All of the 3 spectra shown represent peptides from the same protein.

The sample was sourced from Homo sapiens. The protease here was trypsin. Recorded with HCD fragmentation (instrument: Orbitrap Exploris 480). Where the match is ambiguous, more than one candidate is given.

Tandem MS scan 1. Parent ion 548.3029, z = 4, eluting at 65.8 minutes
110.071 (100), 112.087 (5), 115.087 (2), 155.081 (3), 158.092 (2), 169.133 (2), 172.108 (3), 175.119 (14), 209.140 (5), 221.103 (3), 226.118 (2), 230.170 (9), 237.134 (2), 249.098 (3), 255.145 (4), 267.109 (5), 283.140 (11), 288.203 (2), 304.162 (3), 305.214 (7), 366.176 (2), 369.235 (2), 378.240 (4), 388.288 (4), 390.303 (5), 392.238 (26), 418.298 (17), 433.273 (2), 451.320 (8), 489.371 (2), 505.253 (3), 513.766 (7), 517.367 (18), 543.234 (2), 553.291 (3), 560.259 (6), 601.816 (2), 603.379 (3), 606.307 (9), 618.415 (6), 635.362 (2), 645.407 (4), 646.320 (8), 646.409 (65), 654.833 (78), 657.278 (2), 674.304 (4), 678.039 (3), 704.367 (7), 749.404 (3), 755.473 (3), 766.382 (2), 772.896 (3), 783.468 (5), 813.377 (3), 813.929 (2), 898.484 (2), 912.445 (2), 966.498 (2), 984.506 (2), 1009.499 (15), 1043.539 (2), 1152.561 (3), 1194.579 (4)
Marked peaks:
m/z 175.119: y1 +R
m/z 560.259: y4 +PQC(+57.02)
m/z 674.304: y5 +N
m/z 513.766: y8^2 +PVR
m/z 606.307: y10^2 +GQ
m/z 654.833: y11^2 +P
m/z 704.367: y12^2 +V
m/z 772.896: y13^2 +H
m/z 418.298: b1 +(+304.21)-L
m/z 517.367: b2 +V
m/z 646.409: b3 +E
m/z 783.468: b4 +H
m/z 392.238: b4^2
m/z 158.092: y1-17
m/z 543.234: y4-17
m/z 657.278: y5-17
m/z 813.377: y6-17
m/z 912.445: y7-17
m/z 1009.499: y8-17
m/z 505.253: y8-17^2
m/z 1194.579: y10-17
m/z 646.320: y11-17^2
m/z 390.303: a1
m/z 489.371: a2
m/z 618.415: a3
m/z 755.473: a4
m/z 155.081: internal-PG
m/z 209.140: internal-HV-28
m/z 226.118: internal-QP
m/z 237.134: internal-HV
m/z 249.098: internal-EH-18
m/z 267.109: internal-EH
m/z 283.140: internal-PGQ
m/z 366.176: internal-VEH
m/z 635.362: internal-PGQPVR
m/z 110.071: imm(H)
m/z 112.087: imm(R-17)
m/z 305.214: tag ion
Best candidate: (+304.21)-LVEHVPGQPVRNPQC(+57.02)R (prob. 99%)

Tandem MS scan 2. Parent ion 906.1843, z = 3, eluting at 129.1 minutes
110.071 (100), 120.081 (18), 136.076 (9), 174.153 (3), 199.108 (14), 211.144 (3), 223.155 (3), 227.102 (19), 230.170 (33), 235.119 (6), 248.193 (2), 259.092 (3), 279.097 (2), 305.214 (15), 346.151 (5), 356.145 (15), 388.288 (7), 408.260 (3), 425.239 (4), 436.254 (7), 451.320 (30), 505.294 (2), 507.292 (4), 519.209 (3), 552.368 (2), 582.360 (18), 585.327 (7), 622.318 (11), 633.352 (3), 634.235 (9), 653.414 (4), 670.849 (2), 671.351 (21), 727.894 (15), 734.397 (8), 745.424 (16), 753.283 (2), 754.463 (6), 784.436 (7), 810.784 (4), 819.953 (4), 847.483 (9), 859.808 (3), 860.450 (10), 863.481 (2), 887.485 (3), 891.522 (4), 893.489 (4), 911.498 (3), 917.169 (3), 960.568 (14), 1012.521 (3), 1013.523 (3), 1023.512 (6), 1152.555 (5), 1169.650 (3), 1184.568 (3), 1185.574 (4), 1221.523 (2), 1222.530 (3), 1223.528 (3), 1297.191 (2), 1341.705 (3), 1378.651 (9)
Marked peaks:
m/z 451.320: y1 +K(+304.21)
m/z 552.368: y2 +T
m/z 653.414: y3 +T
m/z 754.463: y4 +T
m/z 891.522: y5 +H
m/z 505.294: b2 +(+304.21)-AE
m/z 633.352: b3 +Q
m/z 734.397: b4 +T
m/z 847.483: b5 +I
m/z 960.568: b6 +L
m/z 425.239: internal-PLVD
m/z 110.071: imm(H)
m/z 305.214: tag ion
Best candidate: (+304.21)-AEQTILPLVDEALQHTTTK(+304.21) (prob. 99%)
Apparently also in the isolation window: (+304.21)-MADK(+304.21)DGDLIATK(+304.21)EEFTAFLHPEEYDYMK(+304.21) [z=5] - b2 507.292, y2 582.360, b3 622.318, y3 745.424, y4 860.450, y5 1023.512, y6 1152.555, b5 1169.650, y8 1378.651

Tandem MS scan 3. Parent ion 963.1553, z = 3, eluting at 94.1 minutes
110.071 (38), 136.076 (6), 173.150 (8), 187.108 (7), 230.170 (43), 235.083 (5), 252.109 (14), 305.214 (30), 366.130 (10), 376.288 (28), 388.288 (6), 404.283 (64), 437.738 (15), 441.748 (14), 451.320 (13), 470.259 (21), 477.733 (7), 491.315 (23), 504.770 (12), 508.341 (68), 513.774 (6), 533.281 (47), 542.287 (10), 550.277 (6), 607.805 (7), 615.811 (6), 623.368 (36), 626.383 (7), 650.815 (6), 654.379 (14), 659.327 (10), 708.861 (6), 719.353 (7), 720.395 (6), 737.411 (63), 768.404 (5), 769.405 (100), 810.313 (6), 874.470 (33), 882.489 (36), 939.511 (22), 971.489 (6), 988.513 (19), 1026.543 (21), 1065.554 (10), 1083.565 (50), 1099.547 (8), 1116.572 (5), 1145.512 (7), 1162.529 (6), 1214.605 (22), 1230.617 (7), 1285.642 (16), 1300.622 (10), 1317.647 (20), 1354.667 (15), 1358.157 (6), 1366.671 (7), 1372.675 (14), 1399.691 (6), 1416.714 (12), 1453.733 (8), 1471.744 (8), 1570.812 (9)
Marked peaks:
m/z 451.320: y1 +K(+304.21)
m/z 508.341: y2 +G
m/z 623.368: y3 +D
m/z 737.411: y4 +N
m/z 874.470: y5 +H
m/z 437.738: y5^2
m/z 988.513: y6 +N
m/z 1116.572: y7 +Q
m/z 1230.617: y8 +N
m/z 615.811: y8^2
m/z 1317.647: y9 +S
m/z 659.327: y9^2
m/z 1416.714: y10 +V
m/z 708.861: y10^2
m/z 404.283: b1 +(+304.21)-V
m/z 491.315: b2 +S
m/z 654.379: b3 +Y
m/z 769.405: b4 +D
m/z 882.489: b5 +L
m/z 939.511: b6 +G
m/z 1026.543: b7 +S
m/z 1083.565: b8 +G
m/z 1214.605: b9 +M
m/z 1285.642: b10 +A
m/z 1372.675: b11 +S
m/z 1471.744: b12 +V
m/z 1570.812: b13 +V
m/z 971.489: y6-17
m/z 1099.547: y7-17
m/z 550.277: y7-17^2
m/z 1300.622: y9-17
m/z 650.815: y9-17^2
m/z 1399.691: y10-17
m/z 1065.554: b8-18
m/z 1354.667: b11-18
m/z 1453.733: b12-18
m/z 376.288: a1
m/z 626.383: a3
m/z 187.108: internal-SV
m/z 252.109: internal-NH
m/z 366.130: internal-SYD
m/z 110.071: imm(H)
m/z 136.076: imm(Y)
m/z 305.214: tag ion
Best candidate: (+304.21)-VSYDLGSGMASVVSNQNHNDGK(+304.21) (prob. 99%)

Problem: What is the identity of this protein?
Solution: Laminin subunit alpha-2 (LAMA2, P24043).